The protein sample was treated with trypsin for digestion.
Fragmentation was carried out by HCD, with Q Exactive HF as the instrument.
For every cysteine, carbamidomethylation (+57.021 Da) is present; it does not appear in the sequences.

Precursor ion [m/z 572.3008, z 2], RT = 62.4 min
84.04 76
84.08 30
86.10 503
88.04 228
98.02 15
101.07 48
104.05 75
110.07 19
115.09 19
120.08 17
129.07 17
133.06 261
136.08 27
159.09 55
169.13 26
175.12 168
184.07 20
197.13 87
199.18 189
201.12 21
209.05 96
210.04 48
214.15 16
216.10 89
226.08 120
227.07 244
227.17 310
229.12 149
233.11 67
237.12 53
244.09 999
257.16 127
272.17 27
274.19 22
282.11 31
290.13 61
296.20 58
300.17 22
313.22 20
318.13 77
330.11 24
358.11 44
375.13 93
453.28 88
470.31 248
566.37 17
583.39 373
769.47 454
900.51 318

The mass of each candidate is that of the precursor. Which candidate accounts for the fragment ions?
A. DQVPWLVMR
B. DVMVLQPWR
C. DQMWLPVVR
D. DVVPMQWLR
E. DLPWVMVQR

Answer C: DQMWLPVVR. Series b and y, matched ions: 3 for A, 1 for B, 8 for C, 1 for D and 2 for E.

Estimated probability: 99%
Peaks accounted for: immonium Q-NH3 at 84.04, immonium L/I at 86.10, a1 at 88.04, immonium Q at 101.07, immonium M at 104.05, immonium W at 159.09, int(PV-CO) at 169.13, y1 at 175.12, int(PV) at 197.13, a2 at 216.10, b2-H2O at 226.08, b2-NH3 at 227.07, b2 at 244.09, y2-NH3 at 257.16, int(WL-CO) at 272.17, y2 at 274.19, int(MW-CO) at 290.13, int(PVV) at 296.20, int(WL) at 300.17, int(MW) at 318.13, b3-NH3 at 358.11, b3 at 375.13, y4-NH3 at 453.28, y4 at 470.31, y5-NH3 at 566.37, y5 at 583.39, y6 at 769.47, y7 at 900.51